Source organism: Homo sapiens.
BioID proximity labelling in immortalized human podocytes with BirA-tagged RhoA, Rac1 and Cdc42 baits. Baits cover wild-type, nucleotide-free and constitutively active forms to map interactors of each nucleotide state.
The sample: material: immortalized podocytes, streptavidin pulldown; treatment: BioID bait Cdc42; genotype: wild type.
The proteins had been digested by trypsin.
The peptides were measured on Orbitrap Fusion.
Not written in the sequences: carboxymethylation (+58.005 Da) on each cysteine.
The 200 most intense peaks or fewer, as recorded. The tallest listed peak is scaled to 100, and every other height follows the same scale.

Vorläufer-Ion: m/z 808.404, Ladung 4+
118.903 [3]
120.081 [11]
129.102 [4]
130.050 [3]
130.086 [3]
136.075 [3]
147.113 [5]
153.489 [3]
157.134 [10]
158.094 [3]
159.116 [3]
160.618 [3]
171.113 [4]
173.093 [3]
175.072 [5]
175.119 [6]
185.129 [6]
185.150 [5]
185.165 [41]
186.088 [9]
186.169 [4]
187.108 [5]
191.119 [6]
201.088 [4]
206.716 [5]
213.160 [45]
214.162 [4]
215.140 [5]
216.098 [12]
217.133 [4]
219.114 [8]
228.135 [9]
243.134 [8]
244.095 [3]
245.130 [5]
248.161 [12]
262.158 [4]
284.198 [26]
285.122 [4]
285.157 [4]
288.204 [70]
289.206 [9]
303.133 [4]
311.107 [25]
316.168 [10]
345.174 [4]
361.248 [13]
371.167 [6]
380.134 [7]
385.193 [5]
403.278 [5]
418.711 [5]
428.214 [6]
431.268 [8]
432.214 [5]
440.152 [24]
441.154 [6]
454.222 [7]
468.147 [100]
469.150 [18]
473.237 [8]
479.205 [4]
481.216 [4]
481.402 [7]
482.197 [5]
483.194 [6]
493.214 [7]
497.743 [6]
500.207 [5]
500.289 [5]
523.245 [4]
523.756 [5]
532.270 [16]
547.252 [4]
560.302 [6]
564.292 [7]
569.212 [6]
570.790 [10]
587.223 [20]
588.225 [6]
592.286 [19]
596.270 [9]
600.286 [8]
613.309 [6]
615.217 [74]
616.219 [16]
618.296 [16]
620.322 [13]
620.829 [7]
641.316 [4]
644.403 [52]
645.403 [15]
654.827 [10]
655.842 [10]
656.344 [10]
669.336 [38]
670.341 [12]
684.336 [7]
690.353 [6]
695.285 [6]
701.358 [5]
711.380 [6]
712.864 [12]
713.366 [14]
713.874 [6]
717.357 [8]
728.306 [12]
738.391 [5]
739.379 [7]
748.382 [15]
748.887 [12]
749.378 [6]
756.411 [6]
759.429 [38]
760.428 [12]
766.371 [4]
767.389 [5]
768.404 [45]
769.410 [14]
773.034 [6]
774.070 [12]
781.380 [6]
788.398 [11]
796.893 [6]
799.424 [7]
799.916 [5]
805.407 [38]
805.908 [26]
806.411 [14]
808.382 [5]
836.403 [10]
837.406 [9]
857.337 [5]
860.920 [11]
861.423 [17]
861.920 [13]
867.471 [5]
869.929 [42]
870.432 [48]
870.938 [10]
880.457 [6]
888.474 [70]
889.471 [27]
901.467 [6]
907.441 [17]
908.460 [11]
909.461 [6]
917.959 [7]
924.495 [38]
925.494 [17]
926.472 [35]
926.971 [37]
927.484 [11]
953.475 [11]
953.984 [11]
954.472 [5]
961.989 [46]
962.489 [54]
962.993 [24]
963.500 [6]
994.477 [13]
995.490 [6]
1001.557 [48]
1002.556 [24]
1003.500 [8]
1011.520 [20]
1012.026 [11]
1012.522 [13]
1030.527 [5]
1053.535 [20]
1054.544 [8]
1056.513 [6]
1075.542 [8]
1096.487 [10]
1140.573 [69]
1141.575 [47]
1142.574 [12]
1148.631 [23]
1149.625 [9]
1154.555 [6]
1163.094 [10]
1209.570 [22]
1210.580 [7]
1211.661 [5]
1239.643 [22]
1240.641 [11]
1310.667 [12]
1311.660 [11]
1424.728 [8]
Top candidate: LVAFCPFASSQVALENANAVSEGVVHEDLR
Estimated confidence: 99%
Modified residues: only the fixed ones | Chemical formula: C141H220N38O47S | Monoisotopic mass: 3229.5714 Da | Backbone bonds with an ion: 26 of 29 | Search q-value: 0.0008 | From protein: Nucleolar protein 56 (NOP56, O00567) | Protein positions: 48-77 | Species: Homo sapiens | Stretches of unproven order: L1-V2, P6-F7, E27-D28
Matched peaks:
mz,ion
175.119,y1
288.204,y2
532.270,y4
669.336,y5
768.404,y6
867.471,y7
924.495,y8
1053.535,y9
1140.573,y10
570.790,y10++
1239.643,y11
620.322,y11++
1310.667,y12
655.842,y12++
1424.728,y13
712.864,y13++
748.382,y14++
805.407,y15++
869.929,y16++
926.472,y17++
961.989,y18++
1011.520,y19++
1075.542,y20++
880.457,y25+++
213.160,b2
284.198,b3
431.268,b4
592.286,b5
836.403,b7
907.441,b8
994.477,b9
1209.570,b11
158.094,y1-NH3
739.379,y14-H2O++
796.893,y15-NH3++
860.920,y16-H2O++
861.423,y16-NH3++
917.959,y17-NH3++
953.475,y18-NH3++
185.165,a2
564.292,a5
157.134,internal-AL-CO
171.113,internal-VA
175.072,internal-SS
185.129,internal-AL
186.088,internal-NA
187.108,internal-VS
191.119,internal-AF-CO
215.140,internal-LE-CO
216.098,internal-SQ
217.133,internal-PF-CO
219.114,internal-AF
228.135,internal-QV
243.134,internal-LE
244.095,internal-EN
245.130,internal-PF
285.122,internal-SSQ-H2O
285.157,internal-NAV
303.133,internal-SSQ
316.168,internal-PFA
371.167,internal-NANA
428.214,internal-ALEN
120.081,F immonium
186.169,a2 isotope
214.162,b2 isotope
289.206,y2 isotope
620.829,y11++ isotope
656.344,y12++ isotope
670.341,y5 isotope
713.366,y13++ isotope
713.874,y13++ 2nd isotope
748.887,y14++ isotope
769.410,y6 isotope
805.908,y15++ isotope
806.411,y15++ 2nd isotope
837.406,b7 isotope
861.920,y16-NH3++ isotope
870.432,y16++ isotope
870.938,y16++ 2nd isotope
925.494,y8 isotope
926.971,y17++ isotope
953.984,y18-NH3++ isotope
962.489,y18++ isotope
962.993,y18++ 2nd isotope
963.500,y18++ 3rd isotope
1012.026,y19++ isotope
1012.522,y19++ 2nd isotope
1054.544,y9 isotope
1141.575,y10 isotope
1142.574,y10 2nd isotope
1210.580,b11 isotope
1240.641,y11 isotope
1311.660,y12 isotope